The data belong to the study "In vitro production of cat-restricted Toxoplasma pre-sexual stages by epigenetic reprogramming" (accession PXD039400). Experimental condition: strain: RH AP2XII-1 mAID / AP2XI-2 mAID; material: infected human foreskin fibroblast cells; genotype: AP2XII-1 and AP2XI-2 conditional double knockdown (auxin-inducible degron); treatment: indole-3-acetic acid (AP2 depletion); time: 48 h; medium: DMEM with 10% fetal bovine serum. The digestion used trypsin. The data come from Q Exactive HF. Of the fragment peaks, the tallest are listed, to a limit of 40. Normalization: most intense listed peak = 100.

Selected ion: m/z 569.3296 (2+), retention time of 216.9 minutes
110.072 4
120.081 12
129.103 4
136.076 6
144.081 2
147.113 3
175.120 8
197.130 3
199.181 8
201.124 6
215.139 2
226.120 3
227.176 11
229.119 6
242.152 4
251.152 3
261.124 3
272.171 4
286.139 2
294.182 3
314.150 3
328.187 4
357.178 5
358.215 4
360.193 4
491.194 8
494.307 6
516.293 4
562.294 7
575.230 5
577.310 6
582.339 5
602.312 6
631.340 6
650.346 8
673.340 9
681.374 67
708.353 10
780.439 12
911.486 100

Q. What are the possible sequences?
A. LIMVPYVFR
Match confidence: 90%

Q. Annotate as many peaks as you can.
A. 175.120: y1 +R | 681.374: y5 | 780.439: y6 +V | 911.486: y7 +M | 227.176: b2 +LI | 358.215: b3 +M | 199.181: a2 | 197.130: internal-VP | 261.124: internal-PY | 360.193: internal-VPY | 120.081: immonium F | 136.076: immonium Y

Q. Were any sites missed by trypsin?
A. Missed cleavages: none.

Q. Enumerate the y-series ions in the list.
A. y1, y5, y6 and y7.